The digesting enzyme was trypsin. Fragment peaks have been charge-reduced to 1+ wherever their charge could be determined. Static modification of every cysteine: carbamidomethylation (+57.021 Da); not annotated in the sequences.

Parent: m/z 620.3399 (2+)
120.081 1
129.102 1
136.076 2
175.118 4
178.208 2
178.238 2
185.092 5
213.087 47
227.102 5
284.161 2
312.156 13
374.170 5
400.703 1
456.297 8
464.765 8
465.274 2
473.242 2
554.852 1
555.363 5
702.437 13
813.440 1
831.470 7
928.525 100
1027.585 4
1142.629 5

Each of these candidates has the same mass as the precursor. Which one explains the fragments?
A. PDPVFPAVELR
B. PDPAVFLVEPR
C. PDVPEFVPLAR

C. Series b and y, matched ions: 5 for A, 4 for B and 11 for C.

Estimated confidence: 99%
Explained peaks: imm F 120.081 | y1 175.118 | a2 185.092 | b2 213.087 | internal PE 227.102 | a3 284.161 | b3 312.156 | internal PEF 374.170 | y4 456.297 | y8(2+) 464.765 | internal VPEF 473.242 | y5 555.363 | y6 702.437 | y7 831.470 | y8 928.525 | y9 1027.585 | y10 1142.629